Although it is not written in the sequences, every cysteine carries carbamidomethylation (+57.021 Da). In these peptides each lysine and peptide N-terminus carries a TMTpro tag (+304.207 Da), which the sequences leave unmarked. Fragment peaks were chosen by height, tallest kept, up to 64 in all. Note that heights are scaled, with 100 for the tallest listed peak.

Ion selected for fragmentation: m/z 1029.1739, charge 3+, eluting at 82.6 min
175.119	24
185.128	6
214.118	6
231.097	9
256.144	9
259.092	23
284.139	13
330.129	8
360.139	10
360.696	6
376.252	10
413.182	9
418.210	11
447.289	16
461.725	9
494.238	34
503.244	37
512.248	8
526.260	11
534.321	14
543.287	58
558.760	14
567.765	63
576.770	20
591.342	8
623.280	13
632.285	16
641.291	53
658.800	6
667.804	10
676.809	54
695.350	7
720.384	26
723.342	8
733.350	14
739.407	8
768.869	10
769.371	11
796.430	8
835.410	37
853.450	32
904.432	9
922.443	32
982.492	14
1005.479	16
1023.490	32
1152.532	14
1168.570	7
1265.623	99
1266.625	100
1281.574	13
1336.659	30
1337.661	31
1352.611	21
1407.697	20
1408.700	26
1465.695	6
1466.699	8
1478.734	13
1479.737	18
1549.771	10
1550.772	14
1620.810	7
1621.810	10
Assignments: 175.119 [y1 +R]; 543.287 [y5]; 739.407 [y7 +PV]; 796.430 [y8 +G]; 853.450 [y9 +G]; 982.492 [y10 +E]; 1168.570 [y11 +W]; 1265.623 [y12 +P]; 1336.659 [y13 +A]; 1407.697 [y14 +A]; 1478.734 [y15 +A]; 1549.771 [y16 +A]; 1620.810 [y17 +A]; 376.252 [b1 +A]; 447.289 [b2 +A]; 534.321 [b3 +S]; 591.342 [b4 +G]; 720.384 [b5 +E]; 835.410 [b6 +D]; 922.443 [b7 +S]; 1023.490 [b8 +T]; 1152.532 [b9 +E]; 1281.574 [b10 +E]; 1352.611 [b11 +A]; 1465.695 [b12 +L]; 526.260 [y5-NH3]; 695.350 [y14-H2O^2]; 904.432 [b7-H2O]; 1005.479 [b8-H2O]; 185.128 [internal-AL]; 214.118 [internal-AAA]; 231.097 [internal-TE]; 256.144 [internal-PW-CO]; 259.092 [internal-EE]; 284.139 [internal-PW]; 330.129 [internal-EEA]; 360.139 [internal-TEE]; 413.182 [internal-PWE]; 1266.625 [y12 iso1]; 1337.661 [y13 iso1]; 1408.700 [y14 iso1]; 1466.699 [b12 iso1]; 1479.737 [y15 iso1]; 1550.772 [y16 iso1]; 1621.810 [y17 iso1]
Plausible peptides: {"AASGEDSTEEALAAAAAPWEGGPVPGVDR": "very high"}
Theoretical neutral mass: 3084.4961 Da | Mass error: +1.2 ppm | Intensity explained: 69% | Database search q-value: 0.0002 | Taxon: Homo sapiens | Residues the ladder does not order: P23-V24, P25-D28

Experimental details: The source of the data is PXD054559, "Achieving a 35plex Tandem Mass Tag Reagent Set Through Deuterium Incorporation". The sample was prepared from Homo sapiens. The digestion used trypsin. These are HCD spectra.